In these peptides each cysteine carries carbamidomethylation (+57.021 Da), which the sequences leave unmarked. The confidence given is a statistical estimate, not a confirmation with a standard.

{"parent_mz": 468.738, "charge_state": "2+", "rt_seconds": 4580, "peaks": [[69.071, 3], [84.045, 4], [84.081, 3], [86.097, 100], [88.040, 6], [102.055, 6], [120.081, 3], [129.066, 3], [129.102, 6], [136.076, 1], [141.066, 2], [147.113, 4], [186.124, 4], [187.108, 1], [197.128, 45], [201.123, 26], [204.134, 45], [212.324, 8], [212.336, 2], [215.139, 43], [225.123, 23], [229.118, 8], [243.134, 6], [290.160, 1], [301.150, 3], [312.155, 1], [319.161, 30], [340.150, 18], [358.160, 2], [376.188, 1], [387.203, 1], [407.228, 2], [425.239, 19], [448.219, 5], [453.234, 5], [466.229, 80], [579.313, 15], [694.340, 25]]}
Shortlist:
- ELDIFDGK [very high]
Modifications: none | Molecular formula: C42H65N9O15 | Backbone bonds with an ion: 6 of 7 | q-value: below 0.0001 | Precursor neutral mass: 935.461 Da
Identified fragments: 86.10 -> L/I immonium | 466.23 -> y4 | 204.13 -> y2 | 215.14 -> a2 | 319.16 -> y3 | 201.12 -> int LD-CO | 694.34 -> y6 | 225.12 -> b2-H2O | 340.15 -> b3-H2O | 579.31 -> y5 | 229.12 -> int LD | 243.13 -> b2 | 88.04 -> D immonium | 129.10 -> y1-H2O | 102.06 -> a1 | 448.22 -> y4-H2O | 453.23 -> b4-H2O | 186.12 -> y2-H2O | 147.11 -> y1 | 84.05 -> E-H2O immonium | 120.08 -> F immonium | 84.08 -> K-NH3 immonium | 301.15 -> y3-H2O | 358.16 -> b3 | 376.19 -> int DIF | 290.16 -> y5²⁺ | 187.11 -> y2-NH3

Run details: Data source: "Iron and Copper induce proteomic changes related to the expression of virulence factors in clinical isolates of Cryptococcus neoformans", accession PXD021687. The sample derives from Cryptococcus neoformans VNI. The study asks how combined iron and copper exposure changes the cytoplasmic proteome of two clinical isolates of Cryptococcus neoformans var. grubii VNI with high and low pathogenicity. Each isolate was grown in minimal medium with or without 50 µM iron plus 500 µM copper, in four biological replicates, and the conditions were compared by label-free quantitative proteomics. Recorded for this sample: strain: clinical isolate 2807 (VNI); material: cytoplasmic protein extract of yeast cells; medium: minimal medium. The protease here was trypsin. Instrument used: Q Exactive HF.